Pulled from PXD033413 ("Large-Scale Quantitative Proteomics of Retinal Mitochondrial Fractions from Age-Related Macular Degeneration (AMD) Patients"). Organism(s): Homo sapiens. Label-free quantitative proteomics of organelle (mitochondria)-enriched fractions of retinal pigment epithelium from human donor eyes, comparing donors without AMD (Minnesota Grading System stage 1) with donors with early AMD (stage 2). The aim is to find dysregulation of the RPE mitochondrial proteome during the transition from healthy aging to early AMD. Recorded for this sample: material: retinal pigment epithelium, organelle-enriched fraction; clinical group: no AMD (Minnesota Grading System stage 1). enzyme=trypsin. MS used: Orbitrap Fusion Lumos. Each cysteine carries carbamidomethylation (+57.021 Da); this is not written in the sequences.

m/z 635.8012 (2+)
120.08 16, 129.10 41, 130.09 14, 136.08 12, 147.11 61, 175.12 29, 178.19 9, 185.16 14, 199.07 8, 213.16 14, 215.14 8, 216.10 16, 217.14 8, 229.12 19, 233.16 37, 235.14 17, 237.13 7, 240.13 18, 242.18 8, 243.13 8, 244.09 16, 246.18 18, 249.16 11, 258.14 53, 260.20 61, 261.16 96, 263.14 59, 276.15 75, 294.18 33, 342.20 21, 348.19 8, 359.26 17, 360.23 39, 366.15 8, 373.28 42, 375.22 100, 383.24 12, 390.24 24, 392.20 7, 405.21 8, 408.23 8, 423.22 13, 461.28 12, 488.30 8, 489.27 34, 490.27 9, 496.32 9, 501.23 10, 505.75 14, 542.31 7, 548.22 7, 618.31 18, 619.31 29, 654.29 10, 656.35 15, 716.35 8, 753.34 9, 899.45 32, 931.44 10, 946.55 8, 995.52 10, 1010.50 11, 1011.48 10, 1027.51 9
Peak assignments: 147.11: y1, 246.18: y2, 383.24: y3, 496.32: y4, 656.35: y5, 899.45: y7, 1027.51: y8, 244.09: b2, 129.10: y1-18, 130.09: y1-17, 1010.50: y8-17, 505.75: y8-17^2, 216.10: a2
Match: NEQGWCIHVK
Match confidence: 0.99
Modifications: only the fixed ones
Explained intensity: 19%
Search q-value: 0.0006
Protein's organism: Homo sapiens
Precursor neutral mass: 1269.588 Da
Residues the ladder does not order: N1-E2, G4-W5